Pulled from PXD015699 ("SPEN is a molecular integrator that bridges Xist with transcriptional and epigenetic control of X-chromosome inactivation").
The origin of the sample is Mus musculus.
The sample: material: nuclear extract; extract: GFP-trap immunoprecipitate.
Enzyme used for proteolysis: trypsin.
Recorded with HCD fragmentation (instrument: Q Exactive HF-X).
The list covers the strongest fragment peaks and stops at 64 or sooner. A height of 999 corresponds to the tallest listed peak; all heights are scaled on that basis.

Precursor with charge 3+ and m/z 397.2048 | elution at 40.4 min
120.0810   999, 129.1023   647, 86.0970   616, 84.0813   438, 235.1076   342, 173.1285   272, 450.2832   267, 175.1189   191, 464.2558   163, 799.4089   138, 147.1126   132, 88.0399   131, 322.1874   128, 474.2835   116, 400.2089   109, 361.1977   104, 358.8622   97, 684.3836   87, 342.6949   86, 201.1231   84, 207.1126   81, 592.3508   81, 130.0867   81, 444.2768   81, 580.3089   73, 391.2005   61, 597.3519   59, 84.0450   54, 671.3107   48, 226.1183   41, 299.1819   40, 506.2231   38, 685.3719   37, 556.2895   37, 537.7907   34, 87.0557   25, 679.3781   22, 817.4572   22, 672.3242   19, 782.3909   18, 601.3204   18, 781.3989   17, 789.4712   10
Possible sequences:
1. DFKDSFFRK: near certain
PTMs: none | Chemical formula: C56H80N14O15 | Monoisotopic mass: 1188.5928 Da | Explained intensity: 65% | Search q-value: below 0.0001 | From protein: Ankyrin repeat domain-containing protein 11 (Ankrd11, E9Q4F7) | Protein's organism: Mus musculus | Residues whose order the peaks leave open: F7-R8
Fragment ions:
84.0813,Imm-K-NH3
88.0399,a1
120.0810,Imm-F
129.1023,y1-H2O
130.0867,y1-NH3
147.1126,y1
235.1076,a2
299.1819,y4^2
342.6949,y5^2
358.8622,y8^3
391.2005,b3
400.2089,y6^2
450.2832,y3
464.2558,y7^2
506.2231,b4
537.7907,y8^2
597.3519,y4
684.3836,y5
781.3989,y6-H2O
782.3909,y6-NH3
799.4089,y6